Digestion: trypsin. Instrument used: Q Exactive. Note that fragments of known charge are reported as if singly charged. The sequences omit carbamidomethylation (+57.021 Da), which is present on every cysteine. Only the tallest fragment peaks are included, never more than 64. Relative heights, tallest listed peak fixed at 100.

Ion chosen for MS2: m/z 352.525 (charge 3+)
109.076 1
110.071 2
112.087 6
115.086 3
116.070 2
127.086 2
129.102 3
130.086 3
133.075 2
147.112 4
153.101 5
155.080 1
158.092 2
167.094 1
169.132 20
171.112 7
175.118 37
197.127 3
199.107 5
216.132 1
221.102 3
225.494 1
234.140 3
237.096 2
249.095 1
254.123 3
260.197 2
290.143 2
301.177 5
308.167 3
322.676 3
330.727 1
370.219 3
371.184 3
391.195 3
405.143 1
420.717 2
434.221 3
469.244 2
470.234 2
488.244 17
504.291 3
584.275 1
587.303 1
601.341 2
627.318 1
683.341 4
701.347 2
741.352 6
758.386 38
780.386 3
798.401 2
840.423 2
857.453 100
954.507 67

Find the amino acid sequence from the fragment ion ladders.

The precursor at m/z 352.525 with charge 3+ has a neutral mass of 1054.553 Da.

From the C-terminus, the y series, with water plus one proton (19.018) as its origin:
y1 175.118: +156.100 = R
y2 290.143: +115.025 = D
y3 391.195: +101.052 = T
y4 488.244: +97.049 = P
y6 758.386: +270.142 = a gap consistent with N + R
y7 857.453: +99.067 = V
y8 954.507: +97.054 = P
Between the last y ion and the whole peptide (MH+): 101.05 = T

Putting the steps together: TPV[270.142 Da]PTDR. This is not a full sequence.

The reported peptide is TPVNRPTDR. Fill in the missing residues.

- NR: calculated 270.144, observed 270.142
Whole peptide: calculated 1054.552 Da, measured 1054.553.

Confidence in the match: 0.99
Annotated peaks: 112.087 imm. R-NH3 | 158.092 y1-NH3 | 169.132 internal PV-CO | 171.112 a2 | 175.118 y1 | 197.127 internal PV | 199.107 b2 | 290.143 y2 | 322.676 y5^2+ | 370.219 internal VNR | 371.184 y6-NH3^2+ | 391.195 y3 | 420.717 y7-NH3^2+ | 469.244 y8-NH3^2+ | 470.234 y4-H2O | 488.244 y4 | 627.318 y5-NH3 | 758.386 y6 | 840.423 y7-NH3 | 857.453 y7 | 954.507 y8